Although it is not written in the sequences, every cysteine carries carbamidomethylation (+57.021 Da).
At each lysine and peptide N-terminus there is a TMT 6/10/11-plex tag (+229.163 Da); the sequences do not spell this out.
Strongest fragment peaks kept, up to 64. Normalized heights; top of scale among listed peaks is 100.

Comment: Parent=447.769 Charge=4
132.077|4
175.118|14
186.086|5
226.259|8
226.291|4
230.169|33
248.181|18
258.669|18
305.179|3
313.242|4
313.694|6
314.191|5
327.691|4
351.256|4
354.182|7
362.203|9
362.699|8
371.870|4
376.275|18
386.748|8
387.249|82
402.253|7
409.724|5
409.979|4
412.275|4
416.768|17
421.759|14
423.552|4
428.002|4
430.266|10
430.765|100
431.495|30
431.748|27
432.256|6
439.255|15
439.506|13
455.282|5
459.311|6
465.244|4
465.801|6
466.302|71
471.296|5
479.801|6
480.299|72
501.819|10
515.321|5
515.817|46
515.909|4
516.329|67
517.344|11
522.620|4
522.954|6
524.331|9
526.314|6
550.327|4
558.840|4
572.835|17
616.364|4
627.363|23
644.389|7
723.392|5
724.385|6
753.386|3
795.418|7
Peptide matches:
  KADSVANQGT[Dehydrated]K (90%)
Modified residues: dehydration on T10
Intensity explained: 55%
Bonds covered: 8 of 10
From protein: Ribosome-binding protein 1 (RRBP1, Q9P2E9)
Protein positions: 549-559
Organism: Homo sapiens
Order not shown by the fragments: K1-D3
What each peak is: 186.09 = int(AN), 230.17 = intact tag, 258.67 = y3²⁺, 313.69 = y4-H2O²⁺, 376.28 = y1, 387.25 = b3²⁺, 421.76 = b4-H2O²⁺, 430.77 = b4²⁺, 459.31 = y2, 471.30 = b5-H2O²⁺, 480.30 = b5²⁺, 515.82 = b6²⁺, 516.33 = y3, 572.84 = b7²⁺, 627.36 = y4-NH3, 644.39 = y4

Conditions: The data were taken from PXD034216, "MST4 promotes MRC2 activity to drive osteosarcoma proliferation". The sample was prepared from Homo sapiens. Experimental condition: strain: SaOS-2; material: osteosarcoma cells; tmt mix: MST4 overexpression and empty vector control, three replicates each. Digestion: trypsin. Fragment spectra were generated by HCD and measured on Orbitrap Fusion.